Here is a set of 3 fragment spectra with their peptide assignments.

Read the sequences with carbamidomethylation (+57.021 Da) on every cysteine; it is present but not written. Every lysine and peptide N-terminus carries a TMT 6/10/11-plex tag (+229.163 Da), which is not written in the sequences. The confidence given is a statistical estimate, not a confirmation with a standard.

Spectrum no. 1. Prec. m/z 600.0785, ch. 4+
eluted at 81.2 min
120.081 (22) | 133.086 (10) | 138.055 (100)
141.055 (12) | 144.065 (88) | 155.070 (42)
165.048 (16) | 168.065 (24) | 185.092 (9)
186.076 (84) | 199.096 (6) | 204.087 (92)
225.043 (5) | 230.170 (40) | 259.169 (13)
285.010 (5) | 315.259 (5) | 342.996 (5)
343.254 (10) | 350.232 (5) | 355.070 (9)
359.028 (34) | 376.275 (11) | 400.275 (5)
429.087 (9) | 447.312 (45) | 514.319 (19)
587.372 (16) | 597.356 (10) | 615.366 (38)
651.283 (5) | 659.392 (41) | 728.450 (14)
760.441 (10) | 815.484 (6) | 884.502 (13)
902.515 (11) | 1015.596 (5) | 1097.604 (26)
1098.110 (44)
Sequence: LGNTISSLFGGGTTPDAK with O-linked sugar of composition HexNAc1 (+203.079 Da); the site is not settled 90%
Precursor neutral mass: 2396.285 Da
Fragment annotation: 120.081 F immonium, 138.055 HexNAc fragment oxonium, 144.065 HexNAc fragment oxonium, 168.065 HexNAc-2H2O oxonium, 186.076 HexNAc-H2O oxonium, 204.087 HexNAc oxonium, 230.170 cleaved tag, 315.259 a_1, 343.254 b_1, 376.275 y_1, 400.275 b_2, 447.312 y_2, 514.319 b_3, 587.372 a_4, 597.356 b_4-18, 615.366 b_4, 659.392 y_4, 728.450 b_5, 760.441 y_5, 815.484 b_6, 884.502 b_7-18, 902.515 b_7, 1015.596 b_8, 1097.604 Y0^2, 1098.110 Y0^2+i

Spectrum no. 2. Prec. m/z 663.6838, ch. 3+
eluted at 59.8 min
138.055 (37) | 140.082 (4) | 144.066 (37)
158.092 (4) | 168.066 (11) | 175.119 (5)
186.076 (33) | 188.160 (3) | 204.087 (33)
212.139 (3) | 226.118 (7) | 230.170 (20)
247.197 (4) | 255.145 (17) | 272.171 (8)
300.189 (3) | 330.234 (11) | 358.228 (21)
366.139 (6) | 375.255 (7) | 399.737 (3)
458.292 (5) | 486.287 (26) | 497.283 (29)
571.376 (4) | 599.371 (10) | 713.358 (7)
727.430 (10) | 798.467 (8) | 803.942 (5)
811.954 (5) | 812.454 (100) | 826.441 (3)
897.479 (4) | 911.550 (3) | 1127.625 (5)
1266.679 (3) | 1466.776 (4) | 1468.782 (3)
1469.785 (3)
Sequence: QQLQALS(+365.13)EPQPR 90%
Theoretical neutral mass: 1988.0265 Da
Precursor error: +1.5 ppm
Share of listed intensity explained: 91%
Precursor neutral mass: 1988.030 Da
Order taken from the database: S7-E8, P9-Q10
Fragment annotation: 138.055 HexNAc fragment oxonium, 144.066 HexNAc fragment oxonium, 158.092 y_1-17, 168.066 HexNAc-2H2O oxonium, 175.119 y_1, 186.076 HexNAc-H2O oxonium, 204.087 HexNAc oxonium, 226.118 PQ internal, 230.170 cleaved tag, 255.145 y_2-17, 272.171 y_2, 330.234 a_1, 358.228 b_1, 366.139 HexHexNAc oxonium, 458.292 a_2, 486.287 b_2, 497.283 y_4, 571.376 a_3, 599.371 b_3, 713.358 y_6, 727.430 b_4, 798.467 b_5, 812.454 Y0^2, 826.441 y_7, 897.479 y_8, 911.550 b_6, 1127.625 b_8, 1266.679 y_11

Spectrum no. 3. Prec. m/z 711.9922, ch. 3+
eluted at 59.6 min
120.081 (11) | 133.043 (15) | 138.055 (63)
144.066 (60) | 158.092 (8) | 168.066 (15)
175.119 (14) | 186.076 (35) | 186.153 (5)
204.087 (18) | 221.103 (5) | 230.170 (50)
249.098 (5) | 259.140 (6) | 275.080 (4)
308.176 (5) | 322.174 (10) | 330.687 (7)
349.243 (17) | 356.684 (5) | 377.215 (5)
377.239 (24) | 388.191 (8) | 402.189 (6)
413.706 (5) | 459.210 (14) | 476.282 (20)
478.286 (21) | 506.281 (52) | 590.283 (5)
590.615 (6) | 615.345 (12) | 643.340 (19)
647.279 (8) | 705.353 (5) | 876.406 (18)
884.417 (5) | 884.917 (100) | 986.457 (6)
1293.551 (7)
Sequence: FEHCNFNDVTTR, carrying O-linked sugar of composition HexNAc1Hex1 (+365.132 Da) at an undetermined site 90%
Precursor neutral mass: 2132.955 Da
Fragment annotation: 120.081 F immonium, 133.043 C(cam) immonium, 138.055 HexNAc fragment oxonium, 144.066 HexNAc fragment oxonium, 158.092 y_1-17, 168.066 HexNAc-2H2O oxonium, 175.119 y_1, 186.076 HexNAc-H2O oxonium, 204.087 HexNAc oxonium, 230.170 cleaved tag, 259.140 y_2-17, 275.080 CN internal, 322.174 b_3^2, 349.243 a_1, 377.215 y_3, 377.239 b_1, 402.189 b_4^2, 459.210 b_5^2, 476.282 y_4, 478.286 a_2, 506.281 b_2, 590.283 Y0^3, 590.615 Y0^3+i, 615.345 a_3, 643.340 b_3, 647.279 b_8^2, 705.353 y_6, 884.917 Y0^2, 986.457 Y1^2, 1293.551 b_8

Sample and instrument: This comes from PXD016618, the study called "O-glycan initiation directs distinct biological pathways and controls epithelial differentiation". This one is from Homo sapiens. The study asks which biological pathways depend on each of the three main O-glycan initiating enzymes (GalNAc-T1, T2, T3) in keratinocytes. Isogenic HaCaT knockout lines were compared with wild type using transcriptomics, phosphoproteomics and differential O-glycoproteomics. These runs are high pH fractions of one TMT10plex-labelled mix of wild type and knockout clones, enriched for O-glycopeptides by Jacalin lectin. Digestion: trypsin.